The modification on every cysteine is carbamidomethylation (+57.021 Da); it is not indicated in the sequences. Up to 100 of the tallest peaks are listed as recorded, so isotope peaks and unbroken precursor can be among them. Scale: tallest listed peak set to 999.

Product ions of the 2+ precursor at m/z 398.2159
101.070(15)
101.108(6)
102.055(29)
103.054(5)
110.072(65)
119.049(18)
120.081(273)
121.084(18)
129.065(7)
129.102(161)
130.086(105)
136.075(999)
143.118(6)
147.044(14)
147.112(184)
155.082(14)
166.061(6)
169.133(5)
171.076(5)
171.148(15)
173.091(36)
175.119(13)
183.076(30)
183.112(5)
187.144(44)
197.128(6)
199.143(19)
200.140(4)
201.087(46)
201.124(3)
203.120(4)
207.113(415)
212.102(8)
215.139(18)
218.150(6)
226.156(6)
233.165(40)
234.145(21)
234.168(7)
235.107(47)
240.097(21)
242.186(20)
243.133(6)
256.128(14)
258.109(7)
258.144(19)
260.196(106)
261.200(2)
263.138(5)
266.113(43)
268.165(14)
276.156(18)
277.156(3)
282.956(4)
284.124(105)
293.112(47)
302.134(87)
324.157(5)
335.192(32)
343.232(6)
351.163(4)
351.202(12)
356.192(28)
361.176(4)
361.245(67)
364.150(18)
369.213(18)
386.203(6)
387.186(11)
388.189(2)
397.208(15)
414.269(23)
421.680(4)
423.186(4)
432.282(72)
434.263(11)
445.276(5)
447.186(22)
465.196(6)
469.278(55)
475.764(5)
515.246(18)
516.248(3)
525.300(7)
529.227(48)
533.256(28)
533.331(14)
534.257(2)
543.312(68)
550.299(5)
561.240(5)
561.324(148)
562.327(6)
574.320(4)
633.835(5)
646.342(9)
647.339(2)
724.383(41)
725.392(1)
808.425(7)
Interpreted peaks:
147.112	y1+
218.150	y2+
432.282	y4+
561.324	y5+
235.107	b2+
364.150	b3+
465.196	b4+
129.102	y1-H2O+
130.086	y1-NH3+
200.140	y2-H2O+
201.124	y2-NH3+
414.269	y4-H2O+
543.312	y5-H2O+
447.186	b4-H2O+
207.113	a2+
173.091	int. AE-CO
183.076	int. AE-H2O
187.144	int. TL-CO
197.128	int. TL-H2O
201.087	int. AE
215.139	int. TL
284.124	int. AET-H2O
302.134	int. AET
101.108	immonium K
102.055	immonium E
136.075	immonium Y
562.327	y5+ iso1
Interpretation: YAETLAK [75%]
Measured neutral mass: 794.417 Da

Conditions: The sample: material: cell pellet. The enzyme used for digestion was trypsin. Instrument for these spectra: Q Exactive.